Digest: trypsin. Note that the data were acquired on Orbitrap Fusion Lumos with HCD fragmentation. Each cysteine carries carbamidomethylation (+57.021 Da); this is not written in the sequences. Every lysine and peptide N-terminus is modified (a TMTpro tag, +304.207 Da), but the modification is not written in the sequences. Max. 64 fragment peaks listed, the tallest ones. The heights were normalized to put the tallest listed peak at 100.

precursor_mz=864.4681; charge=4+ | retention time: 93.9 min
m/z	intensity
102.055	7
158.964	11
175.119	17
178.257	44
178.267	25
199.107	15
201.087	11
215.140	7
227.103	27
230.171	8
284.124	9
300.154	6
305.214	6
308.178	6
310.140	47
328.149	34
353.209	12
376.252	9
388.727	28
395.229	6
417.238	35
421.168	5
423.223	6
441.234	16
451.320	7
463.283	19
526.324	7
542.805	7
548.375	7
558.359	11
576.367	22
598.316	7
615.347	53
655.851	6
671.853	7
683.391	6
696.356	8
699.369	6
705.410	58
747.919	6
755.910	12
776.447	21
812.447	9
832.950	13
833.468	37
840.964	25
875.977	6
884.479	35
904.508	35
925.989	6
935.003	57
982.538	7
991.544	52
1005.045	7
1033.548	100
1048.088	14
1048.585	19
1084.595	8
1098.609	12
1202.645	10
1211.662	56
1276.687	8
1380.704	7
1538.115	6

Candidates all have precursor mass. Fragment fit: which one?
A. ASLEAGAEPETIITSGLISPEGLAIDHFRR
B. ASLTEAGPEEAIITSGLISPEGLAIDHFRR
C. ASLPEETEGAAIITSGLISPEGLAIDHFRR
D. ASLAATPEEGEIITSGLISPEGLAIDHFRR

Choice A (ASLEAGAEPETIITSGLISPEGLAIDHFRR). A count of matched b and y ions gives 24 for A, 17 for B, 17 for C and 17 for D.

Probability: 0.99
Peak assignments: 102.055 = E immonium; 175.119 = y1; 199.107 = EP-CO internal; 201.087 = EA internal; 215.140 = TI internal; 227.103 = EP internal; 284.124 = PEG internal; 300.154 = EGL internal; 305.214 = tag ion; 308.178 = y4 2+; 310.140 = PET-H2O internal; 328.149 = PET internal; 376.252 = b1; 441.234 = HFR internal; 463.283 = b2; 542.805 = y9 2+; 548.375 = a3; 558.359 = b3-H2O; 576.367 = b3; 598.316 = y4-NH3; 615.347 = y4; 655.851 = y11 2+; 699.369 = y12 2+; 705.410 = b4; 755.910 = y13 2+; 776.447 = b5; 812.447 = y14 2+; 833.468 = b6; 840.964 = y15 2+; 884.479 = y16 2+; 904.508 = b7; 925.989 = y17-H2O 2+; 935.003 = y17 2+; 982.538 = y18-H2O 2+; 991.544 = y18 2+; 1033.548 = b8; 1048.088 = y19 2+; 1048.585 = y19 2+ isotope; 1084.595 = y9; 1098.609 = y20 2+; 1202.645 = y22-H2O 2+; 1211.662 = y22 2+; 1380.704 = y12-NH3